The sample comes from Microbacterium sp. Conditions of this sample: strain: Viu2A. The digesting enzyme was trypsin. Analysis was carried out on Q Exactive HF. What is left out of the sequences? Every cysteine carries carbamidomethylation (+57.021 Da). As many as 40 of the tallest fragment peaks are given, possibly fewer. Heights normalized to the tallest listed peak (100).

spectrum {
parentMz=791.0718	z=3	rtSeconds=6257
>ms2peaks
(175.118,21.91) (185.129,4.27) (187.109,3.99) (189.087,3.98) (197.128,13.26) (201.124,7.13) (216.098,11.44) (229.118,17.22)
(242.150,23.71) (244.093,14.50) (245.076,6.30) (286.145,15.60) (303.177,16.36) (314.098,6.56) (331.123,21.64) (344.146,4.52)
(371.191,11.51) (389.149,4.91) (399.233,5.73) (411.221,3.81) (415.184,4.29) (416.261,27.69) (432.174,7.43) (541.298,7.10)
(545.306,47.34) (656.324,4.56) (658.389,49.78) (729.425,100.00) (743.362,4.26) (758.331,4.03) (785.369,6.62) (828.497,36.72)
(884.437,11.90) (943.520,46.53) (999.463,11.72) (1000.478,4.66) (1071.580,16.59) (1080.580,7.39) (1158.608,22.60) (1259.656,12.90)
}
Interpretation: AAVEGLDEVDLTSQDVAIEIQR
Certainty: 0.99
Elemental formula: C100H167N27O39 | Calculated mass: 2370.1914 Da | Mass error: +0.9 ppm | Backbone bonds with an ion: 18 of 21 | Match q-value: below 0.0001 | Source protein: DNA starvation/stationary phase protection protein (NMQ05_09340, A0ACD4B1F5) | Position in protein: 125-146 | Precursor neutral mass: 2370.194 Da | Order not fixed by the main ion series: A1-V3, G5-L6
Peak annotations:
175.118  y1
185.129  int. AI
189.087  int. TS
201.124  int. VE-CO
216.098  int. SQ
229.118  int. VE
242.150  b3
244.093  int. QD
245.076  int. DE
303.177  y2
331.123  int. SQD
344.146  int. DEV
371.191  b4
399.233  y3-NH3
415.184  int. EGLD
416.261  y3
432.174  int. TSQD
541.298  b6
545.306  y4
656.324  b7
658.389  y5
729.425  y6
785.369  b8
828.497  y7
884.437  b9
943.520  y8
999.463  b10
1071.580  y9
1158.608  y10
1259.656  y11